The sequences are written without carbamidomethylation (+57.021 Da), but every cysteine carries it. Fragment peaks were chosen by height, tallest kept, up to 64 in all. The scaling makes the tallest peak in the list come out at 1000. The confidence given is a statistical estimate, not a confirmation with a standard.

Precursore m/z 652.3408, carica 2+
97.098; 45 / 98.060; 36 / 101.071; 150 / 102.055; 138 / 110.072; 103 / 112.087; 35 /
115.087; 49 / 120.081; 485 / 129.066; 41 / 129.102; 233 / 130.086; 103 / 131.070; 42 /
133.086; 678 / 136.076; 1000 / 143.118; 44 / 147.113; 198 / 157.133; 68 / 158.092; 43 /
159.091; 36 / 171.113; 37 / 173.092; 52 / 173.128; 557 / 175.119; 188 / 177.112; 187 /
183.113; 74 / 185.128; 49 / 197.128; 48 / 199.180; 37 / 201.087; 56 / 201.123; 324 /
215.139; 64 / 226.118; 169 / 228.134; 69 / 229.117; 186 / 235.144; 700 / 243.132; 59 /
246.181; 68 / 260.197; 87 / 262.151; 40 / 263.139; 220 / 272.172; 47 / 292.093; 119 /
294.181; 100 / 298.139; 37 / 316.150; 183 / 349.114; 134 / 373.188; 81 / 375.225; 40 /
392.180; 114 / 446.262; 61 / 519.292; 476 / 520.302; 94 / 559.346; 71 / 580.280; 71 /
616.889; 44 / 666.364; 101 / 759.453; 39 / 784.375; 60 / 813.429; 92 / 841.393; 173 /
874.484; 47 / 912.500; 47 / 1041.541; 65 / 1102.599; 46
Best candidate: YVEVFFPQFK [99%]
Theoretical neutral mass: 1302.6649 Da; Precursor error: +1.7 ppm; Share of listed intensity explained: 51%; Cleavages seen: 7 of 9; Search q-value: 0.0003; Observed mass: 1302.667 Da
Annotated peaks:
97.098; 45 (?) / 98.060; 36 (?) / 101.071; 150 (imm(Q)) / 102.055; 138 (imm(E)) / 110.072; 103 (?) / 112.087; 35 (?) /
115.087; 49 (?) / 120.081; 485 (imm(F)) / 129.066; 41 (?) / 129.102; 233 (y1-18) / 130.086; 103 (y1-17) / 131.070; 42 (?) /
133.086; 678 (?) / 136.076; 1000 (imm(Y)) / 143.118; 44 (?) / 147.113; 198 (y1) / 157.133; 68 (?) / 158.092; 43 (?) /
159.091; 36 (?) / 171.113; 37 (?) / 173.092; 52 (?) / 173.128; 557 (?) / 175.119; 188 (?) / 177.112; 187 (?) /
183.113; 74 (?) / 185.128; 49 (?) / 197.128; 48 (?) / 199.180; 37 (?) / 201.087; 56 (?) / 201.123; 324 (?) /
215.139; 64 (?) / 226.118; 169 (int(PQ)) / 228.134; 69 (?) / 229.117; 186 (int(VE)) / 235.144; 700 (a2) / 243.132; 59 (?) /
246.181; 68 (?) / 260.197; 87 (?) / 262.151; 40 (?) / 263.139; 220 (b2) / 272.172; 47 (?) / 292.093; 119 (?) /
294.181; 100 (y2) / 298.139; 37 (?) / 316.150; 183 (?) / 349.114; 134 (?) / 373.188; 81 (int(FPQ)) / 375.225; 40 (?) /
392.180; 114 (b3) / 446.262; 61 (?) / 519.292; 476 (y4) / 520.302; 94 (?) / 559.346; 71 (?) / 580.280; 71 (?) /
616.889; 44 (?) / 666.364; 101 (y5) / 759.453; 39 (?) / 784.375; 60 (?) / 813.429; 92 (y6) / 841.393; 173 (?) /
874.484; 47 (?) / 912.500; 47 (y7) / 1041.541; 65 (y8) / 1102.599; 46 (?)
Probable co-eluting peptide: SLDLDSIIAEVK, 2+, precursor 651.86. Ions: b2 201.123, y2 246.181, b3 316.150, y3 375.225, y4 446.262, y5 559.346, y8 874.484, y10 1102.599

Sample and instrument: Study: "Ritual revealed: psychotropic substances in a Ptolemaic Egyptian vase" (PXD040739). Recorded for this sample: material: archaeological vase residue (pulverized pottery); extract: SDS digest with trypsin (S-Trap). The peptides result from digestion with trypsin. Note that the data were acquired on Q Exactive Plus with HCD fragmentation.